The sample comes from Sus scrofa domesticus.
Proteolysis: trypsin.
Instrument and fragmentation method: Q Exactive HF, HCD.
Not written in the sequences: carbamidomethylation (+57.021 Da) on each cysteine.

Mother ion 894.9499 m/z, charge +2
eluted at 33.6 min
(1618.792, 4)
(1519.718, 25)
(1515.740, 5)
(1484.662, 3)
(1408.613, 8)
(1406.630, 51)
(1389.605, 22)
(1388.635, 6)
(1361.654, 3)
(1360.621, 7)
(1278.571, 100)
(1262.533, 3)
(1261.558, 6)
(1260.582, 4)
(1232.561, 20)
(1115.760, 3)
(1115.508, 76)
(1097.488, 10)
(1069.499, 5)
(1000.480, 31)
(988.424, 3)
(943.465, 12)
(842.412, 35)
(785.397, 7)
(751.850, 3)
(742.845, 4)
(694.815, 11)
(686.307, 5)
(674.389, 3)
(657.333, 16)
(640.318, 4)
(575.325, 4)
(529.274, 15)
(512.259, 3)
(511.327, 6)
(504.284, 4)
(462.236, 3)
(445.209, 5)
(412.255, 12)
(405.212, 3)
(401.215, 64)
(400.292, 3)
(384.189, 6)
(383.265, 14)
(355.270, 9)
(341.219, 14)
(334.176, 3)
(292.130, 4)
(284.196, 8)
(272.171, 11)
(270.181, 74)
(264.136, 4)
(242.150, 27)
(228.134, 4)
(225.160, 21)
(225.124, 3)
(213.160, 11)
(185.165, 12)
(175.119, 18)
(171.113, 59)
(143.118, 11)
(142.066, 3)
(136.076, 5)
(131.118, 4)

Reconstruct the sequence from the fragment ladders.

From precursor m/z 894.9499 and charge 2+, the neutral mass comes to 1787.885 Da.

y series, read from the C-terminus, starting from water plus a proton (19.018):
y1 175.119: +156.101 = R
y3 401.215: +226.096 = possibly E + P
y4 529.274: +128.059 = Q
y5 657.333: +128.059 = Q
y6 785.397: +128.064 = Q
y7 842.412: +57.015 = G
y8 943.465: +101.053 = T
y9 1000.480: +57.015 = G
y10 1115.508: +115.028 = a mass that would fit D
y11 1278.571: +163.063 = Y
y12 1406.630: +128.059 = Q
y13 1519.718: +113.088 = L/I
y14 1618.792: +99.074 = V
Between the last y ion and the whole peptide (MH+): 170.10 = possibly A + V, or G + L/I

In the b series, reading runs from the N-terminus and begins at a proton (1.007):
b2 171.113: +170.106 = possibly A + V, or G + L/I
b3 270.181: +99.068 = V
b4 383.265: +113.084 = L/I
b5 511.327: +128.062 = Q
b6 674.389: +163.062 = Y

That gives {170.106}VLQY{115.028}GTGQQQ{226.096}R; these steps do not settle the rest. Read L as L or I.

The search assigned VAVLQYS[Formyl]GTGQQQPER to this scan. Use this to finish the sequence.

- VA: calculated 170.106, observed 170.106
- S[Formyl]: calculated 115.027, observed 115.028
- PE: calculated 226.095, observed 226.096
Total: 1787.880 Da calculated, 1787.885 Da from the precursor.

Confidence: 0.90
Marked peaks: 136.076 = immonium Y, 143.118 = a2, 171.113 = b2, 175.119 = y1, 185.165 = VL-CO internal, 213.160 = VL internal, 242.150 = LQ internal, 264.136 = QY-CO internal, 270.181 = b3, 284.196 = AVL internal, 292.130 = QY internal, 341.219 = VLQ internal, 355.270 = a4, 383.265 = b4, 384.189 = y3-NH3, 401.215 = y3, 405.212 = LQY internal, 412.255 = AVLQ internal, 504.284 = VLQY internal, 511.327 = b5, 529.274 = y4, 657.333 = y5, 674.389 = b6, 694.815 = y12-H2O(2+), 751.850 = y13-NH3(2+), 785.397 = y6, 842.412 = y7, 943.465 = y8, 1000.480 = y9, 1115.508 = y10, 1278.571 = y11, 1389.605 = y12-NH3, 1406.630 = y12, 1519.718 = y13, 1618.792 = y14